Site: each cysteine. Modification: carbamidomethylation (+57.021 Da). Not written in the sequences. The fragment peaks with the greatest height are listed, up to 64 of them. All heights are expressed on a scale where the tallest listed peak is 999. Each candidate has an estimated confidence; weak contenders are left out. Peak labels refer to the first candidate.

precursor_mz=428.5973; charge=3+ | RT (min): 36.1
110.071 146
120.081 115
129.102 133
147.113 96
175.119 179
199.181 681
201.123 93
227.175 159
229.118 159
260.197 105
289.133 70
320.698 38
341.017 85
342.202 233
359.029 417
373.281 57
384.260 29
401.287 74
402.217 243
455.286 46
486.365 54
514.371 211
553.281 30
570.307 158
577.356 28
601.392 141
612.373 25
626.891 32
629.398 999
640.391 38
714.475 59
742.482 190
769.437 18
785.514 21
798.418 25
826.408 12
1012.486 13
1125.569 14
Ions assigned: 147.113 = y1 +K; 260.197 = y2 +I; 373.281 = y3 +L; 486.365 = y4 +L; 601.392 = y5 +D; 714.475 = y6 +L; 785.514 = y7 +A; 289.133 = b2 +CK; 402.217 = b3 +I; 570.307 = b5 +PA; 342.202 = b6 2+ +L; 798.418 = b7 +D; 129.102 = y1-H2O; 553.281 = b5-NH3; 455.286 = internal LDLL
Ranking: {"CKIPALDLLIK": "99%"}
Mods: only the fixed ones; Elemental formula: C59H106N14O15S; Theoretical neutral mass: 1282.7683 Da; Precursor mass error: +1.4 ppm; Intensity explained: 28%; Bonds covered: 9 of 10; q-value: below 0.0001; Measured neutral mass: 1282.770 Da; Residues the ladder does not order: C1-K2

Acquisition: The sample originates from Homo sapiens. Protease used: trypsin. Fragmentation was carried out by HCD.